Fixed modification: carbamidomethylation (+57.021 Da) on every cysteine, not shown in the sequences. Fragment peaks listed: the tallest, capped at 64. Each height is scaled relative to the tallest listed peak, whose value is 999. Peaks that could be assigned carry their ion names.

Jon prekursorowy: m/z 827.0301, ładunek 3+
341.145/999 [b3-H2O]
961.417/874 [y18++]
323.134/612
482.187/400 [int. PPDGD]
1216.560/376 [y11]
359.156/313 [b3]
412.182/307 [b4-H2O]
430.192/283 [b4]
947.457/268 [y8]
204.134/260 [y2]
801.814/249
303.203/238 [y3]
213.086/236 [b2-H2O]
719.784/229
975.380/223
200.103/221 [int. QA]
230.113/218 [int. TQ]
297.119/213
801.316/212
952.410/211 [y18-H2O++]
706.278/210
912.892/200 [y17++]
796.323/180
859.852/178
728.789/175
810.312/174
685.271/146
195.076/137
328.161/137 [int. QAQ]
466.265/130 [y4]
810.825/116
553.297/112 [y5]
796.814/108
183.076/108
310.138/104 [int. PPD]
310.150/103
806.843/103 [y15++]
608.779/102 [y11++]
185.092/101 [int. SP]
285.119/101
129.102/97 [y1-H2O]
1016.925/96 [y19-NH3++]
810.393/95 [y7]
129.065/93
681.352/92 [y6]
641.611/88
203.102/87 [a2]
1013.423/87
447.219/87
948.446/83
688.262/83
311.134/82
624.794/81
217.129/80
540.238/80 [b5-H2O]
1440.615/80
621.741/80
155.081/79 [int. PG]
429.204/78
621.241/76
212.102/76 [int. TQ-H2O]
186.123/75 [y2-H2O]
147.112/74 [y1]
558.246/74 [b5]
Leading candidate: ETQAQPPDGDHSPGN[Deamidated]HEQSYVGK
Posterior probability: 0.99
Intensity explained: 61%; Source protein: Peroxisomal membrane protein PEX16 (PEX16, Q9Y5Y5); Observed mass: 2478.068 Da

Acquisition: The biological source of the sample is Homo sapiens. The digest was prepared with trypsin. Fragmentation | HCD.